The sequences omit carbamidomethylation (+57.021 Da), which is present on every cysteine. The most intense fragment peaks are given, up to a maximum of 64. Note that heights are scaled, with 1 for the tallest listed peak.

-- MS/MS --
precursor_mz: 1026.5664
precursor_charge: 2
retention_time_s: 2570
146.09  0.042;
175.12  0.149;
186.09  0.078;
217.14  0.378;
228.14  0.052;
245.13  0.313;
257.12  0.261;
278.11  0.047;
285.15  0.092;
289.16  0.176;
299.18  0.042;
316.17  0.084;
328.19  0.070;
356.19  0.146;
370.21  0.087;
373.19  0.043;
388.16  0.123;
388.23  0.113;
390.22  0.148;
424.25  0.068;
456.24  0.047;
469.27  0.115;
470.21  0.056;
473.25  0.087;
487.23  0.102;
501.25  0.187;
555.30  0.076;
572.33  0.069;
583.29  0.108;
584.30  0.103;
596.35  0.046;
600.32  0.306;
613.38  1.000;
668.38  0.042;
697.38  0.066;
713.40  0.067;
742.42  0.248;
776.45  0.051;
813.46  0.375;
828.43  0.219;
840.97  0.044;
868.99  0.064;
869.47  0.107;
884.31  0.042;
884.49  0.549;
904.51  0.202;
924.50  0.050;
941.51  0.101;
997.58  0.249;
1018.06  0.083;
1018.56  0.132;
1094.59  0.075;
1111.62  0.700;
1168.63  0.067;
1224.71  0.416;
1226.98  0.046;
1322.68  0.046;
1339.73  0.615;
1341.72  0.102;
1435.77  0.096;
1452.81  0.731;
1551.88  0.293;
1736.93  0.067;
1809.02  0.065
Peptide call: MIAGQVLDINLAAEPKVNR
Match confidence: almost certain
PTMs: none | Formula: C89H154N26O27S | Monoisotopic mass: 2051.1197 Da | Mass error: -0.7 ppm | Bond coverage: 16 of 18 | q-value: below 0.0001 | Protein match: Heterogeneous nuclear ribonucleoproteins C1/C2 (HNRNPC, P07910) | Residues: 74-92 | Protein's organism: Homo sapiens | Measured neutral mass: 2051.118 Da
Assignments:
175.12  y1
289.16  y2
388.23  y3
613.38  y5
742.42  y6
813.46  y7
884.49  y8
997.58  y9
1111.62  y10
1224.71  y11
1339.73  y12
1452.81  y13
1551.88  y14
776.45  y14 2+
904.51  y17 2+
245.13  b2
316.17  b3
373.19  b4
501.25  b5
600.32  b6
713.40  b7
828.43  b8
941.51  b9
1168.63  b11
596.35  y5-NH3
1094.59  y10-NH3
583.29  b6-NH3
217.14  a2
473.25  a5
1018.06  parent-NH3 2+
186.09  internal GQ
228.14  internal QV
257.12  internal AGQ
285.15  internal GQV
356.19  internal AGQV
370.21  internal IAGQ
1018.56  parent-NH3 2+ 13C

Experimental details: The sample derives from Homo sapiens. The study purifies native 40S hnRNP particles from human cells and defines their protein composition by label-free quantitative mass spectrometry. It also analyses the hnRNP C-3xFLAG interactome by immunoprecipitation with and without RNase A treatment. Peptides were generated by digestion with trypsin.